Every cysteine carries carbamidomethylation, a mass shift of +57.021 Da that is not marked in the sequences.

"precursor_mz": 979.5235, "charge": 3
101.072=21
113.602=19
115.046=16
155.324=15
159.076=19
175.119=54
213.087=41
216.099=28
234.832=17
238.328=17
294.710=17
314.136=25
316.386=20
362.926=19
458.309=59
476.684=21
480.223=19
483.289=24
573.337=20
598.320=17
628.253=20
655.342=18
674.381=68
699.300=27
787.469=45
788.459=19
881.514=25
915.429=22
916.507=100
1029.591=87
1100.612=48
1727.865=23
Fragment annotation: imm Q at 101.072; internal TG at 159.076; y1 at 175.119; internal PD at 213.087; internal SQ at 216.099; internal PDT at 314.136; y4 at 458.309; b5 at 483.289; y5 at 573.337; internal PDTGEQ at 628.253; b7 at 655.342; y6 at 674.381; y7 at 787.469; b9 at 881.514; y8 at 916.507; y9 at 1029.591; y10 at 1100.612; y16 at 1727.865
Top hit: LGVNVGDLLISQPDTGEQALEITDALVR
Assignment confidence: 85%
Other candidates: none in contention
Mods: none | Molecular formula: C127H214N34O45 | Monoisotopic mass: 2935.5502 Da | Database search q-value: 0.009

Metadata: Species sampled: Cupriavidus necator H16. Sample conditions: strain: Re2058/pCB113 (derived from H16); material: promoter pull-down eluate from crude protein extract; medium: mineral salts medium with canola oil and urea; treatment: promoter DNA pull-down. Digestion: trypsin. Data acquired on Q Exactive HF. The software merged each recognised isotope cluster into one peak at charge 1.